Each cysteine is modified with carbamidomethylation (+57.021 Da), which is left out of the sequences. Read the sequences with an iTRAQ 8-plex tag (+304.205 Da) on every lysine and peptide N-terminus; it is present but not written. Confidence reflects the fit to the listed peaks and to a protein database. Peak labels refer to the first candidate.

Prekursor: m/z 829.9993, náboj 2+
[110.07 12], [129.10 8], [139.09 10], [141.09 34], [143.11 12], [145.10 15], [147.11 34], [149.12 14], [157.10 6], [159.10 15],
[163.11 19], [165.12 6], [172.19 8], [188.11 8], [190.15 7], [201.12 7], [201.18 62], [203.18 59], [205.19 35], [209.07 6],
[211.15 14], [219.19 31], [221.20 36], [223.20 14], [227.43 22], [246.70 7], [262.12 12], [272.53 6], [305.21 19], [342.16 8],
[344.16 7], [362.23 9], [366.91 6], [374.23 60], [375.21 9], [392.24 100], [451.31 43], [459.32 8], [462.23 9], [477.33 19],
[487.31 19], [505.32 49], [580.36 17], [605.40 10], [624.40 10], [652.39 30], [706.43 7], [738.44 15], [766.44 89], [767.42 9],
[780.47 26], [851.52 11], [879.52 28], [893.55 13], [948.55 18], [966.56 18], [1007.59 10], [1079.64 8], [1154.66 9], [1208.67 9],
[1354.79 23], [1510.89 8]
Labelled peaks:
ion	m/z
internal IS	201.12
whole tag	305.21
b1	392.24
y1	451.31
a2	477.33
b2-H2O	487.31
b2	505.32
y2	580.36
a3	624.40
b3	652.39
a4	738.44
b4	766.44
y4	780.47
a5	851.52
b5	879.52
y5	893.55
b6-H2O	948.55
b6	966.56
y6	1007.59
b7	1079.64
y7	1154.66
b8	1208.67
Top hit: SIFNISLEK
Confidence in the match: 99%
Modified residues: only the fixed ones
Share of listed intensity explained: 45%
Bond coverage: 8 of 8
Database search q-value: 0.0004
Source protein: Arylamine N-acetyltransferase 1 (LOC102169935, A0A452EAS0)
Location: 269-277
Organism: Capra hircus
Neutral mass: 1657.984 Da
Residues the ladder does not order: none

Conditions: Organism of origin: Capra hircus. Recorded for this sample: strain: Anhui white goat; material: ovary; itraq mix: prepubertal and pubertal ovaries. Cleavage enzyme: trypsin. Spectrometer: Q Exactive HF.